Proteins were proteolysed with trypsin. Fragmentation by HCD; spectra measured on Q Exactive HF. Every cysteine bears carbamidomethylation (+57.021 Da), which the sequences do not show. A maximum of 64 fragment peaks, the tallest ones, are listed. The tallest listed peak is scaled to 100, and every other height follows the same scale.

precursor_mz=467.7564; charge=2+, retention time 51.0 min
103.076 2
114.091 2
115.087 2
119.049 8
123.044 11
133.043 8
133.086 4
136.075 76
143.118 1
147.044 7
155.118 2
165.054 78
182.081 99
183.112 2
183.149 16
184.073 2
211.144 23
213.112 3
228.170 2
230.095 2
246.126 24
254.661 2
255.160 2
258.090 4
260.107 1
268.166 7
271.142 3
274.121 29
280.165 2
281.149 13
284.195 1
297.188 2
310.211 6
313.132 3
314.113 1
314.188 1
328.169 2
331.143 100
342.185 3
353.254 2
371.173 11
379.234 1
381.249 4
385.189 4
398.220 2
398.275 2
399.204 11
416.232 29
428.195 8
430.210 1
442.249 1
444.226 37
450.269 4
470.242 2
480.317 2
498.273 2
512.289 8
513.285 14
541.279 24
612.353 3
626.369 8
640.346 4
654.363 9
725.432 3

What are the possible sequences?
1. CLGIPLVY, 0.99

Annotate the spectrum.
| m/z | ion |
|---|---|
| 133.043 | a_1 |
| 136.075 | immonium Y |
| 182.081 | y_1 |
| 183.149 | int IP-CO |
| 211.144 | int IP |
| 246.126 | a_2 |
| 268.166 | int GIP |
| 274.121 | b_2 |
| 281.149 | y_2 |
| 284.195 | int LGI |
| 310.211 | int PLV |
| 313.132 | b_3-H2O |
| 331.143 | b_3 |
| 381.249 | int LGIP |
| 416.232 | a_4 |
| 444.226 | b_4 |
| 513.285 | a_5 |
| 541.279 | b_5 |
| 626.369 | a_6 |
| 654.363 | b_6 |

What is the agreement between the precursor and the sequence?
Error -1.2 ppm vs. calculated m/z 467.7570.

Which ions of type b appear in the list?
b2, b3, b4, b5 and b6.

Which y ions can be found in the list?
y1 and y2.

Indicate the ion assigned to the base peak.
What appears at m/z 331.143 is b_3, namely the first 3 residues (CLG), charge 1+.